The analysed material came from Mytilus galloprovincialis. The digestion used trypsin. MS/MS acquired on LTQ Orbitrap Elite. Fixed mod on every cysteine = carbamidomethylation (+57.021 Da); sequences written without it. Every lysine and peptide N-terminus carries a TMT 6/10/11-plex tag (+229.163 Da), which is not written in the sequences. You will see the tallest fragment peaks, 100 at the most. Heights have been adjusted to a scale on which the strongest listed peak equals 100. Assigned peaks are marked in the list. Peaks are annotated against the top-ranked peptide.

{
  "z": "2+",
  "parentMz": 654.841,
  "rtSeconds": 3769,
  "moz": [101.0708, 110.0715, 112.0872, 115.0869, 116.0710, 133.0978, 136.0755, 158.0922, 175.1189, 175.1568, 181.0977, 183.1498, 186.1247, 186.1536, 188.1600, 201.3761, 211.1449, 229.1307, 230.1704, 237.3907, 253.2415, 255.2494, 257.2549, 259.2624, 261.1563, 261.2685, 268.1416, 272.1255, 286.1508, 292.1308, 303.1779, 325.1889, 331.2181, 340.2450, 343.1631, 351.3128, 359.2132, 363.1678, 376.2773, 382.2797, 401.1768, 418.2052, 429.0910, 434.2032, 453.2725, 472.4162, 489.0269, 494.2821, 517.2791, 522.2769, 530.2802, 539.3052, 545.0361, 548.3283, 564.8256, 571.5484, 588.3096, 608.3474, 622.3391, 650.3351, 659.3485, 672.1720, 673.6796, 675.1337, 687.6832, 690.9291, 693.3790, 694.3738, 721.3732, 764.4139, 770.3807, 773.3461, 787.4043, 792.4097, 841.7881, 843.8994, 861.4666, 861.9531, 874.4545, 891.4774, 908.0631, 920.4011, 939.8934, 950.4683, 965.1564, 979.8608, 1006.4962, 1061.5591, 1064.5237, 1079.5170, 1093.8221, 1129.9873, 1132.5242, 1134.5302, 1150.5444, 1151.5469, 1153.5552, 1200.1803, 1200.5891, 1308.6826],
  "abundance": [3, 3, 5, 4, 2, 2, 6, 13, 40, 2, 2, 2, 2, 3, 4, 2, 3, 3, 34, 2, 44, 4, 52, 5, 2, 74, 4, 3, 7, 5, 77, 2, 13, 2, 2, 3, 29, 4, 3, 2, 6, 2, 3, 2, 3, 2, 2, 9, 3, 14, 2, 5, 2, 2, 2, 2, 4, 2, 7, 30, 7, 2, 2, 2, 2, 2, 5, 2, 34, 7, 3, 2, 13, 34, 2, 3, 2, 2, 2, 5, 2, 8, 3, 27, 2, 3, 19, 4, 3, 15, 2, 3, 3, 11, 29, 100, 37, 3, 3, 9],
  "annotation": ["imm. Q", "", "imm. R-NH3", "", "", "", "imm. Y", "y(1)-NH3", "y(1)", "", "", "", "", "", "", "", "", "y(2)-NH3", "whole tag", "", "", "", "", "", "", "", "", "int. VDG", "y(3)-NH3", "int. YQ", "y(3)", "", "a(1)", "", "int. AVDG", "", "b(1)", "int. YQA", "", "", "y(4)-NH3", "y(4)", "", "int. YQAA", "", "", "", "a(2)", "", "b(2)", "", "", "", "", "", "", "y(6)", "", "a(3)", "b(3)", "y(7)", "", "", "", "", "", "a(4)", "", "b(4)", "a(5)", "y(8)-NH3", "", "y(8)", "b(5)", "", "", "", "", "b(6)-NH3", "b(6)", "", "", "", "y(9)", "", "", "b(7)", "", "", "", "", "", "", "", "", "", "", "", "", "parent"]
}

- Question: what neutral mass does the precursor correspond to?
  The expression (m/z − 1.00728) × 2 evaluates to 1307.667 Da.

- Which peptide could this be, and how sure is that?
  1. EYQAAVDGAR (0.99)

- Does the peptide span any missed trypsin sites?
  Missed sites: 0.

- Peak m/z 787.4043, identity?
  The peak at m/z 787.4043 belongs to y(8), i.e. the last 8 residues (QAAVDGAR), charge 1+.

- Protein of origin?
  Clathrin heavy chain (MGAL_10B026917, A0A8B6GYC9), residues 1242 to 1251.